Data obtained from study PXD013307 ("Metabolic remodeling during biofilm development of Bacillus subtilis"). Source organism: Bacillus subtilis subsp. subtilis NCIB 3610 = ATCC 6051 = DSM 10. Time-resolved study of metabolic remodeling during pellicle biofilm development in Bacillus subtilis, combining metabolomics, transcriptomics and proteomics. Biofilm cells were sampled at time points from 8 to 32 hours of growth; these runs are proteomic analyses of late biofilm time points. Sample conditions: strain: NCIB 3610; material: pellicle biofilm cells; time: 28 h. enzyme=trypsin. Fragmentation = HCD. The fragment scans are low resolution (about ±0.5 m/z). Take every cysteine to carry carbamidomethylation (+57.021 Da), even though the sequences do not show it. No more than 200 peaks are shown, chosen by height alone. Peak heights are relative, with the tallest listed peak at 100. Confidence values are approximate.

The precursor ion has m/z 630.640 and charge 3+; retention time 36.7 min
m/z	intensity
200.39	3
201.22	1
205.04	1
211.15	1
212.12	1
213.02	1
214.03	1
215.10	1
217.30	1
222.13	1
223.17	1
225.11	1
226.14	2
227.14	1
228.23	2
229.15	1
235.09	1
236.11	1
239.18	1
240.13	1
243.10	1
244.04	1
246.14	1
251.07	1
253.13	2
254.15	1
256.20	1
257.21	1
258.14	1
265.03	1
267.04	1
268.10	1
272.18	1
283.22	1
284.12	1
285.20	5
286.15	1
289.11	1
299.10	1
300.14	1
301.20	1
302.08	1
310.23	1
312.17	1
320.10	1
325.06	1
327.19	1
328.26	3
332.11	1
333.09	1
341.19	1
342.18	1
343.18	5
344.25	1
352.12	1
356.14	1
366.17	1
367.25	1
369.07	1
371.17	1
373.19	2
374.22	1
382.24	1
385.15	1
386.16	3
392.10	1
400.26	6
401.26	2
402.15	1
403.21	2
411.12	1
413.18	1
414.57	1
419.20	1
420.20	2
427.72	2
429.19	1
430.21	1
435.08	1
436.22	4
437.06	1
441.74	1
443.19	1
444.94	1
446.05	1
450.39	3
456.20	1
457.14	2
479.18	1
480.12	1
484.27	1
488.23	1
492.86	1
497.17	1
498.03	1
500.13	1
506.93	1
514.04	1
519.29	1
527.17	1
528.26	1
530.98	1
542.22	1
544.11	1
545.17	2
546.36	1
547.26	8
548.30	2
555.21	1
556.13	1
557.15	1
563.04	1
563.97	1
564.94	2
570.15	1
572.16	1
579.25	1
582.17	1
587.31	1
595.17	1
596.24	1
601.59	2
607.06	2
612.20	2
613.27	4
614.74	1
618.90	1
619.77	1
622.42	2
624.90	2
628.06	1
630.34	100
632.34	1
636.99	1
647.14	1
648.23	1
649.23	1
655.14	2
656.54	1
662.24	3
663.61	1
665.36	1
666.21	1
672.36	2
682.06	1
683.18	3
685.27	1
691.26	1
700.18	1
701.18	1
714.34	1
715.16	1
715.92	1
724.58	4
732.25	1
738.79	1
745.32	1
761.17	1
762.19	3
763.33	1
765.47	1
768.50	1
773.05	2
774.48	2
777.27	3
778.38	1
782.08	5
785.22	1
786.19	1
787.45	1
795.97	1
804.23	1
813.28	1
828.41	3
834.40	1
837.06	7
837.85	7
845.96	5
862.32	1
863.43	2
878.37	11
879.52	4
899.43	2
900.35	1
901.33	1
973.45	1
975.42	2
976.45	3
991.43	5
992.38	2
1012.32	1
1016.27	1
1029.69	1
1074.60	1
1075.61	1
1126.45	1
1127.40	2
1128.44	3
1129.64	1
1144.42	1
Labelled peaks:
- 246.14: y2
- 343.18: y3
- 400.26: y4
- 547.26: y5
- 662.24: y6
- 777.27: y7
- 878.37: y8
- 991.43: y9
- 1128.44: y10
- 564.94: y10²⁺
- 622.42: y11²⁺
- 724.58: y13²⁺
- 782.08: y14²⁺
- 845.96: y15²⁺
- 328.26: b3
- 443.19: b4
- 500.13: b5
- 762.19: b7
- 899.43: b8
- 450.39: b8²⁺
- 1012.32: b9
- 614.74: b11²⁺
- 672.36: b12²⁺
- 774.48: b14²⁺
- 300.14: a3
- 401.26: y4 isotope
- 548.30: y5 isotope
- 763.33: b7 isotope
- 778.38: y7 isotope
- 879.52: y8 isotope
- 900.35: b8 isotope
- 992.38: y9 isotope
ID: AKQDGFDHLTDDFGPVK
Est. probability: 99%
Could also be: -
Modified residues: none
Elemental formula: C84H124N22O28
Monoisotopic mass: 1888.8955 Da
Cleavages seen: 14 of 16
Protein: Signal peptidase I S (sipS, P28628)
Residues: 119-135